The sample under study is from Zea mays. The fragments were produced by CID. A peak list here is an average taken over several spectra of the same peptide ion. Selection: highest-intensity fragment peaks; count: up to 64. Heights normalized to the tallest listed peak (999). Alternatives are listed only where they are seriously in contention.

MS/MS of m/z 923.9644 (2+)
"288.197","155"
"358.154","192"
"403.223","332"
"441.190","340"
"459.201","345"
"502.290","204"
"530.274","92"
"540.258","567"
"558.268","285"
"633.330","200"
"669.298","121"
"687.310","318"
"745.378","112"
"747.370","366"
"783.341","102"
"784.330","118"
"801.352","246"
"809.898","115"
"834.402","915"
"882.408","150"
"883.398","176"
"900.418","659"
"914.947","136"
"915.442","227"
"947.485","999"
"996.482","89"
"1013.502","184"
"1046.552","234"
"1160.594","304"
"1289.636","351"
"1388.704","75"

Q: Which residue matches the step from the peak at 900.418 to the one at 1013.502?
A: With a residue mass of 113.084, leucine or isoleucine (L/I) matches the gap of 113.084.

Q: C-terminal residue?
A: Arginine (R).

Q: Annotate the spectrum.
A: 288.20 (y2 +IR) | 403.22 (y3 +D) | 502.29 (y4 +V) | 633.33 (y5 +M) | 747.37 (y6 +N) | 834.40 (y7 +S) | 947.49 (y8 +L) | 1046.55 (y9 +V) | 1160.59 (y10 +N) | 1289.64 (y11 +E) | 1388.70 (y12 +V) | 745.38 (y13++ +T) | 809.90 (y14++ +E) | 358.15 (b3 +DLE) | 459.20 (b4 +T) | 558.27 (b5 +V) | 687.31 (b6 +E) | 801.35 (b7 +N) | 900.42 (b8 +V) | 1013.50 (b9 +L) | 441.19 (b4-H2O) | 540.26 (b5-H2O) | 669.30 (b6-H2O) | 783.34 (b7-H2O) | 784.33 (b7-NH3) | 882.41 (b8-H2O) | 883.40 (b8-NH3) | 996.48 (b9-NH3) | 530.27 (a5) | 914.95 (prec-H2O++) | 915.44 (prec-NH3++)

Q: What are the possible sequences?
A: DLETVENVLSNMVDIR, 0.99

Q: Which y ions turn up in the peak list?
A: y2, y3, y4, y5, y6, y7, y8, y9, y10, y11, y12, y13 and y14.

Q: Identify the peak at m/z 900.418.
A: m/z 900.418: b8, the first 8 residues (DLETVENV), charge 1+.

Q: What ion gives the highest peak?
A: For m/z 947.485, the assignment is y8: the last 8 residues (LSNMVDIR), charge 1+.

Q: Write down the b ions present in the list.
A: b3, b4, b5, b6, b7, b8 and b9.